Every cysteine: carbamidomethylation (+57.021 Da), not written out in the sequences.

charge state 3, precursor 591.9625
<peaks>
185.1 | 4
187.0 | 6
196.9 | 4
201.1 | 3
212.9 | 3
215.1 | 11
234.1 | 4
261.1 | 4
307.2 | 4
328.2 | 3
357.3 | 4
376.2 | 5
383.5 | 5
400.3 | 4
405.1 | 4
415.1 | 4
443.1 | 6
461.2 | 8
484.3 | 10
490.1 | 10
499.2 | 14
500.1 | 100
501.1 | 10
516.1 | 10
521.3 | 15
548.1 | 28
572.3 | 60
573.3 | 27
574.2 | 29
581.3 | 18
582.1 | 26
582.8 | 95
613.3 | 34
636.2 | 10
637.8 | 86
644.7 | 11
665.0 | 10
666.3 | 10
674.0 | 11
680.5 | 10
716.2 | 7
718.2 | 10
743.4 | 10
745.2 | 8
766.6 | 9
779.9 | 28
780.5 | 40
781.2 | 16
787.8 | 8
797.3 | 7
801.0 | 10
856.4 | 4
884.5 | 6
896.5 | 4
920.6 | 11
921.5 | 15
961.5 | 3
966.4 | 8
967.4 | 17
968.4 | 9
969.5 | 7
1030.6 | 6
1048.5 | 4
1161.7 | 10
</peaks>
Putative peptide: DVAEAK[+8.0142]PELSLLGDGDH
Chance of being right: 0.99
Modified residues: a heavy SILAC label on K6; Calculated mass: 1772.8672 Da; Error: -0.9 ppm; Intensity explained: 48%; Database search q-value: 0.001; Source protein: Isoamyl acetate-hydrolyzing esterase 1 homolog (IAH1, Q2TAA2); Protein positions: 232-248; Measured neutral mass: 1772.866 Da; Order not shown by the fragments: D1-V2, K6-L9, G15-H17
What each peak is:
<peaks>
185.1 | 4 none
187.0 | 6 a2
196.9 | 4 none
201.1 | 3 none
212.9 | 3 none
215.1 | 11 b2
234.1 | 4 none
261.1 | 4 none
307.2 | 4 y6^2
328.2 | 3 y3
357.3 | 4 none
376.2 | 5 none
383.5 | 5 none
400.3 | 4 none
405.1 | 4 none
415.1 | 4 b4
443.1 | 6 y4
461.2 | 8 none
484.3 | 10 none
490.1 | 10 none
499.2 | 14 none
500.1 | 100 y5
501.1 | 10 y5 M+1
516.1 | 10 none
521.3 | 15 none
548.1 | 28 none
572.3 | 60 b11-18^2
573.3 | 27 none
574.2 | 29 none
581.3 | 18 b11^2
582.1 | 26 none
582.8 | 95 none
613.3 | 34 y6
636.2 | 10 none
637.8 | 86 b12^2
644.7 | 11 y12^2
665.0 | 10 none
666.3 | 10 b13^2
674.0 | 11 none
680.5 | 10 y13^2
716.2 | 7 none
718.2 | 10 none
743.4 | 10 b15-18^2
745.2 | 8 y14^2
766.6 | 9 none
779.9 | 28 none
780.5 | 40 y15^2
781.2 | 16 none
787.8 | 8 none
797.3 | 7 none
801.0 | 10 b16-18^2
856.4 | 4 none
884.5 | 6 none
896.5 | 4 none
920.6 | 11 none
921.5 | 15 none
961.5 | 3 b9
966.4 | 8 none
967.4 | 17 none
968.4 | 9 none
969.5 | 7 none
1030.6 | 6 b10-18
1048.5 | 4 b10
1161.7 | 10 b11
</peaks>

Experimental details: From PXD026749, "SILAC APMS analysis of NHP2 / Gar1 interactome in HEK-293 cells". Taxonomy: Homo sapiens. Recorded for this sample: strain: HEK293 Flp-In T-REx; material: GFP-Trap immunoprecipitate from whole-cell extract; treatment: doxycycline induction of GFP-tagged bait; time: 3 h induction; extract: SDS-PAGE gel slices, in-gel trypsin digest; mixed silac conditions: parental control cells (light), GFP-NHP2 (medium), GFP-GAR1 (heavy). The protein sample was treated with trypsin for digestion. These spectra were measured on LTQ Orbitrap Elite. Low-resolution MS/MS; allow 0.5 m/z on fragment masses.